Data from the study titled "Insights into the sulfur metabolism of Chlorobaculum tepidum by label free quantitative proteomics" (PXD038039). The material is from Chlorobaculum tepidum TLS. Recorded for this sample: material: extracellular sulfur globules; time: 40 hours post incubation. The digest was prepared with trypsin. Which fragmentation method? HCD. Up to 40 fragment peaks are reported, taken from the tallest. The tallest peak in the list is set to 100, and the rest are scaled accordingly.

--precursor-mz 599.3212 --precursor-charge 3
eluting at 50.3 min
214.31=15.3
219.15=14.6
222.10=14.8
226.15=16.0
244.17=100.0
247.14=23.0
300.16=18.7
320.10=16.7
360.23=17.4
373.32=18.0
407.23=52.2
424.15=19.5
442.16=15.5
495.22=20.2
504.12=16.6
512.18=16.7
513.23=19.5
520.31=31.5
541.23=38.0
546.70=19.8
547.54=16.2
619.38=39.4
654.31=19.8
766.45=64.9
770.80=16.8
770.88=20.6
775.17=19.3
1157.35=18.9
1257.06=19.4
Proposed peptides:
#1 EGTDGVITSAVFVLYPK | fairly confident
PTMs: none | Matched intensity: 56% | Bond coverage: 5 of 16 | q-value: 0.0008 | Protein match: Oxidoreductase, FAD-binding (CT1139, Q8KDB5) | Location: 325-341 | Taxon: Chlorobaculum tepidum | Neutral mass: 1794.942 Da
Peak assignments:
219.15,internal-VF-CO
244.17,y2
247.14,internal-VF
360.23,internal-FVL
407.23,y3
442.16,b5-H2O
520.31,y4
541.23,b6-H2O
619.38,y5
654.31,b7-H2O
766.45,y6